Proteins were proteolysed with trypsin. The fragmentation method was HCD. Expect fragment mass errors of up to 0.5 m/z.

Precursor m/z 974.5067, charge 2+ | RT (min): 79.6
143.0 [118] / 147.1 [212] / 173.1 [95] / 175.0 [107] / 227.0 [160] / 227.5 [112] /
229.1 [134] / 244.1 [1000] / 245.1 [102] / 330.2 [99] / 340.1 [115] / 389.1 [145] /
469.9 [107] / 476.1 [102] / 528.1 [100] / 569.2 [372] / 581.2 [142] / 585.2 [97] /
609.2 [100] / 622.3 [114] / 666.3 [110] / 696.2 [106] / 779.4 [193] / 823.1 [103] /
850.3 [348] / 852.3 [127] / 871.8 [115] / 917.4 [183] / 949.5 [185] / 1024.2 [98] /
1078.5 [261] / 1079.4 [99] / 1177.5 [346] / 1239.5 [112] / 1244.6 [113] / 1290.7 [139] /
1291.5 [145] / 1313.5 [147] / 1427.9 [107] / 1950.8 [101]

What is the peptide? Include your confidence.
DHSTQPLAVEVITAELPQ 99%

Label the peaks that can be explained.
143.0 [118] unknown / 147.1 [212] y1 / 173.1 [95] unknown / 175.0 [107] unknown / 227.0 [160] unknown / 227.5 [112] unknown /
229.1 [134] unknown / 244.1 [1000] y2 / 245.1 [102] unknown / 330.2 [99] unknown / 340.1 [115] b3 / 389.1 [145] unknown /
469.9 [107] unknown / 476.1 [102] unknown / 528.1 [100] unknown / 569.2 [372] b5 / 581.2 [142] unknown / 585.2 [97] unknown /
609.2 [100] unknown / 622.3 [114] unknown / 666.3 [110] b6 / 696.2 [106] unknown / 779.4 [193] b7 / 823.1 [103] unknown /
850.3 [348] b8 / 852.3 [127] unknown / 871.8 [115] unknown / 917.4 [183] y17 2+ / 949.5 [185] b9 / 1024.2 [98] unknown /
1078.5 [261] b10 / 1079.4 [99] b10 isotope / 1177.5 [346] b11 / 1239.5 [112] unknown / 1244.6 [113] unknown / 1290.7 [139] b12 /
1291.5 [145] unknown / 1313.5 [147] unknown / 1427.9 [107] unknown / 1950.8 [101] unknown

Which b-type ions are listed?
b3, b5, b6, b7, b8, b9, b10, b11 and b12.

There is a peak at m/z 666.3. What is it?
m/z 666.3 represents b6, namely the first 6 residues (DHSTQP), charge 1+.